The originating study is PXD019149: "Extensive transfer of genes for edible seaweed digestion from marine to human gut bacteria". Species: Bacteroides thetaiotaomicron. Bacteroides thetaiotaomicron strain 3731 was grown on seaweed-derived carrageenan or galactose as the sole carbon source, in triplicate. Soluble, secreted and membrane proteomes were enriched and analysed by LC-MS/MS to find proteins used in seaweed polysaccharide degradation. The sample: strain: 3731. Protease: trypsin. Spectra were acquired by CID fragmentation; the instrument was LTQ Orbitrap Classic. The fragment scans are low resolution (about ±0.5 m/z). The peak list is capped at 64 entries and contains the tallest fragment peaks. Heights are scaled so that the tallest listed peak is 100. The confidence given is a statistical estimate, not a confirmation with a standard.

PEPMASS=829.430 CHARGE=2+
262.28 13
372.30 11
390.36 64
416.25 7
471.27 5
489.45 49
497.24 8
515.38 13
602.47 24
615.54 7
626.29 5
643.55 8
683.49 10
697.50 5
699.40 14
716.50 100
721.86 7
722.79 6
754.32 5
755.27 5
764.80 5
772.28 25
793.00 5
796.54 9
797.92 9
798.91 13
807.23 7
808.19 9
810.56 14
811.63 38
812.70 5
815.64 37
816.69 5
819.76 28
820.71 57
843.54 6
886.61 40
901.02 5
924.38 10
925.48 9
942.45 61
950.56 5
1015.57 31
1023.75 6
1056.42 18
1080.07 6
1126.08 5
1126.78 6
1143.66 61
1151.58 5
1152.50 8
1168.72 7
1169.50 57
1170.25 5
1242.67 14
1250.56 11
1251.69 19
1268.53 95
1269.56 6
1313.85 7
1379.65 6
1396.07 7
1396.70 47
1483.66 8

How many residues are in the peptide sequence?
Peptide length = 15 residues.

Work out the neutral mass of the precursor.
Applying (m/z − 1.00728) × 2 yields 1656.845 Da.

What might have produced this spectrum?
SQEAVQEAVNLVQSR (99%)

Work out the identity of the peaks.
262.28 is y2; 372.30 is y3-H2O; 390.36 is y3; 416.25 is b4; 471.27 is y4-H2O; 489.45 is y4; 497.24 is b5-H2O; 515.38 is b5; 602.47 is y5; 615.54 is a6; 626.29 is b6-NH3; 643.55 is b6; 699.40 is y6-NH3; 716.50 is y6; 721.86 is y13²⁺; 754.32 is b7-H2O; 772.28 is b7; 815.64 is y7; 816.69 is y7 13C; 820.71 is precursor-H2O²⁺; 843.54 is b8; 886.61 is y8; 924.38 is b9-H2O; 942.45 is b9; 1015.57 is y9; 1056.42 is b10; 1143.66 is y10; 1151.58 is b11-H2O; 1152.50 is b11-NH3; 1169.50 is b11; 1242.67 is y11; 1250.56 is b12-H2O; 1251.69 is b12-NH3; 1268.53 is b12; 1269.56 is b12 13C; 1313.85 is y12; 1379.65 is b13-NH3; 1396.70 is b13; 1483.66 is b14

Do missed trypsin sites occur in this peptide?
Count: 0.